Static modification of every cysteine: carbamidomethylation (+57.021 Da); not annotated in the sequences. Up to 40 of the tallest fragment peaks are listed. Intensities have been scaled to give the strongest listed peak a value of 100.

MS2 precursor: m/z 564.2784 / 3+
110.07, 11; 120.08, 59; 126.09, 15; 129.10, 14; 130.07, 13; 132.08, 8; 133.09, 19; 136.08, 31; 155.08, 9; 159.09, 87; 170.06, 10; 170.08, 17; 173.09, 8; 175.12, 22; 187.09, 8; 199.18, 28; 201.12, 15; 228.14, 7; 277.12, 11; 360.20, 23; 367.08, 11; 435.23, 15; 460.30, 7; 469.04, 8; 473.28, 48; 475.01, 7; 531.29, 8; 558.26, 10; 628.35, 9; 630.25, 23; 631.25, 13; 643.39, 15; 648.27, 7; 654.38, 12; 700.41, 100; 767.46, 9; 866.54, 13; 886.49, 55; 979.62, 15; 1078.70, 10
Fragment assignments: 175.12 (y1 +R); 360.20 (y3 +NA); 473.28 (y4 +I); 648.27 (b6); 630.25 (b6-18); 631.25 (b6-17); 173.09 (a2); 558.26 (precursor-18^3); 120.08 (imm. F); 159.09 (imm. W)
Top hit: EAFENGLWGK[Malonyl]INAR
How sure: highly likely
Chemical formula: C75H111N21O24 | Monoisotopic mass: 1689.8111 Da | Share of listed intensity explained: 37% | Source protein: Cytosolic 10-formyltetrahydrofolate dehydrogenase (Aldh1l1, Q8R0Y6) | Residues: 470-483 | Species: Mus musculus | Precursor neutral mass: 1689.813 Da

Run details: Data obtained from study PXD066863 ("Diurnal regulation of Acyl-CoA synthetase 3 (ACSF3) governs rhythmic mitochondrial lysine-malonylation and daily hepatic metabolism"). The sample was obtained from Mus musculus. The study asks how the mitochondrial enzyme ACSF3 drives daily rhythms of protein lysine malonylation and hepatic metabolism. Livers from control shRNA and Acsf3 knockdown mice were collected around the clock, spiked with a common heavy SILAC liver reference, and malonylated peptides were enriched and quantified. Sample details: material: liver; genotype: Acsf3 knockdown (sh-Acsf3); time: 21 hour; extract: anti-malonyl-lysine antibody enrichment; spike-in: heavy SILAC liver reference mix. Peptides were produced with trypsin as the protease. MS2 spectra: HCD, acquired on Orbitrap Exploris 480.